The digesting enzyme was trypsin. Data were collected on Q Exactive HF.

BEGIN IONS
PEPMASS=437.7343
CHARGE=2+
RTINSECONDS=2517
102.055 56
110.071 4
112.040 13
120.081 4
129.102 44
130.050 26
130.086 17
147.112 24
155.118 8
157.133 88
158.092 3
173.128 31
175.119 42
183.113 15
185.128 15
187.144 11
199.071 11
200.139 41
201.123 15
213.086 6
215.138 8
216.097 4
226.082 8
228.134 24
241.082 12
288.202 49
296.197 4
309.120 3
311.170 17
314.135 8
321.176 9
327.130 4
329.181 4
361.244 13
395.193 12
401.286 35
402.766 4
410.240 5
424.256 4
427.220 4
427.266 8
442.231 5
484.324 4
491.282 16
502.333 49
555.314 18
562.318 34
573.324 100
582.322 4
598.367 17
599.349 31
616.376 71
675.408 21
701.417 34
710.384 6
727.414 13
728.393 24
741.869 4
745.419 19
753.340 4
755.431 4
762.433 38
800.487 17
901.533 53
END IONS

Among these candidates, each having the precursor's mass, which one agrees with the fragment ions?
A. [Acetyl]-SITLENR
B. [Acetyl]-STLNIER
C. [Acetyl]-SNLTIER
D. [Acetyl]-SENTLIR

The answer is D, [Acetyl]-SENTLIR.

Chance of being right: 99%
Fragment assignments: y1 at 175.119, y2 at 288.202, y3 at 401.286, y4 at 502.333, y5 at 616.376, y6 at 745.419, b1 at 130.050, y1-17 at 158.092, y4-18 at 484.324, y5-18 at 598.367, y5-17 at 599.349, y6-18 at 727.414, y6-17 at 728.393, b2-18 at 241.082, a1 at 102.055, int NTL-18 at 311.170, int NTL at 329.181
Probably co-isolated: ALNLTVKPDTLK, 3+, precursor 438.27. Ions: y1 at 147.112, b2 at 185.128, y3 at 361.244, y5 at 573.324, y6 at 701.417, y7 at 800.487, y8 at 901.533